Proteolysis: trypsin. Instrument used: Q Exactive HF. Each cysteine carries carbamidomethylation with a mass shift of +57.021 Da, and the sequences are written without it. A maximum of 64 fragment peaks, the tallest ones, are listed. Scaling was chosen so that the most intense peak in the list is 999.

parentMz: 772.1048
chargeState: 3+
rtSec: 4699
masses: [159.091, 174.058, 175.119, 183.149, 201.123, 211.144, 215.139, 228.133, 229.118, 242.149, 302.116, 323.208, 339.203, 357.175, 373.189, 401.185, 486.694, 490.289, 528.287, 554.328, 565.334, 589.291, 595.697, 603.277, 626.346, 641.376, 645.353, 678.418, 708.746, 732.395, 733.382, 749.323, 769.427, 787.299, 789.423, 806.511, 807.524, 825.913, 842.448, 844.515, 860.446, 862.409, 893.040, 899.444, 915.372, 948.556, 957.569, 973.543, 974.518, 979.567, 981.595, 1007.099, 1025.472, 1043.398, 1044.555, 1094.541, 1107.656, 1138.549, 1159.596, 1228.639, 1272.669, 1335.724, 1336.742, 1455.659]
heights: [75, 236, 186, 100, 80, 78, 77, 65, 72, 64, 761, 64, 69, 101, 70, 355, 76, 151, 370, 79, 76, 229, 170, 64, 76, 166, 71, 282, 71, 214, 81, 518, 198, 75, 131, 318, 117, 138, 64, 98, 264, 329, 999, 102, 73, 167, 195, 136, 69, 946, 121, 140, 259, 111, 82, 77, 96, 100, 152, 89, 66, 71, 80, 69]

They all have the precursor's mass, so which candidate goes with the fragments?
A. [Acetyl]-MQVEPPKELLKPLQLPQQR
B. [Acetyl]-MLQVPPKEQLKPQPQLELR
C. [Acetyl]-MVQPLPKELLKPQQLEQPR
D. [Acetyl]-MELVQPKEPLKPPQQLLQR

The peptide is [Acetyl]-MQVEPPKELLKPLQLPQQR (A). Count of matched b and y ions: 17 for A, 2 for B, 4 for C and 8 for D.

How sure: very strong, 99%
Assigned peaks: 174.06 = b1; 175.12 = y1; 183.15 = int. PL-CO; 201.12 = int. VE-CO; 211.14 = int. PL; 228.13 = int. QV; 229.12 = int. VE; 242.15 = int. LQ; 302.12 = b2; 323.21 = int. PPK; 339.20 = int. PLQ; 357.18 = int. QVE; 373.19 = a3; 401.19 = b3; 490.29 = y8 2+; 528.29 = y4; 554.33 = y9 2+; 565.33 = int. PPKEL; 641.38 = y5; 678.42 = int. PPKELL; 769.43 = y6; 844.52 = y14 2+; 893.04 = y15 2+; 948.56 = y16-H2O 2+; 957.57 = y16 2+; 979.57 = y8; 1007.10 = y17 2+; 1094.54 = b9; 1107.66 = y9; 1335.72 = b11
Probable second peptide in the scan: SDGM[Oxidation]LFPDKATLYICGIEDR [z=3] - 589.29 = y5; 749.32 = y6; 862.41 = y7; 1025.47 = y8; 1138.55 = y9